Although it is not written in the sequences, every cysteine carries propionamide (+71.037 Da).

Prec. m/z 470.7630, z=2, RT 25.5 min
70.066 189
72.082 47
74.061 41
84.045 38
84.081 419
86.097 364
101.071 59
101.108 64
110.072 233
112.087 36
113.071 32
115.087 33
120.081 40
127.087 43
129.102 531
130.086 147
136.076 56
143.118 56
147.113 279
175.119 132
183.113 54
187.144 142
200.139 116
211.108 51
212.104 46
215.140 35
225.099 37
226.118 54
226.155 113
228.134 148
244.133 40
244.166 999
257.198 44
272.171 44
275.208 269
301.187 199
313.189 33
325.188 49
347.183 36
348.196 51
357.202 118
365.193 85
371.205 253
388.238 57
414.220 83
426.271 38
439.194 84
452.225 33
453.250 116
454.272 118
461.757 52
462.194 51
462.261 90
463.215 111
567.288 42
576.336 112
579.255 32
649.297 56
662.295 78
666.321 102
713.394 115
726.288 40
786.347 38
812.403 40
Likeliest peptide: LNHSVDKK, highly likely; or INHSVDKK, less likely
Mass alone cannot separate the I and L versions.
Precursor mass error: -2.5 ppm | Bonds covered: 6 of 7 | Precursor neutral mass: 939.511 Da | Stretches of unproven order: V5-D6
Peaks accounted for under the best match: imm. V (72.08); imm. K-NH3 (84.08); imm. L/I (86.10); imm. K (101.11); imm. H (110.07); y1-H2O (129.10); y1-NH3 (130.09); y1 (147.11); a2 (200.14); b2-NH3 (211.11); b2 (228.13); y2-H2O (257.20); y2 (275.21); b3-H2O (347.18); y6-H2O++ (348.20); y6++ (357.20); b3 (365.19); y7++ (414.22); internal-HSVD (439.19); b4 (452.23); parent-H2O++ (461.76); y5 (576.34); b6-NH3 (649.30); b6 (666.32); y6 (713.39)

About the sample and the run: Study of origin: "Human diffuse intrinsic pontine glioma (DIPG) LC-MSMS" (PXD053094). The sample was sourced from Homo sapiens. Conditions of this sample: material: anti-Flag immunoprecipitate from whole-cell lysate; extract: Flag affinity pull-down, SDS-PAGE gel bands. The proteins were cleaved with trypsin. Which instrument and fragmentation? Q Exactive HF and HCD.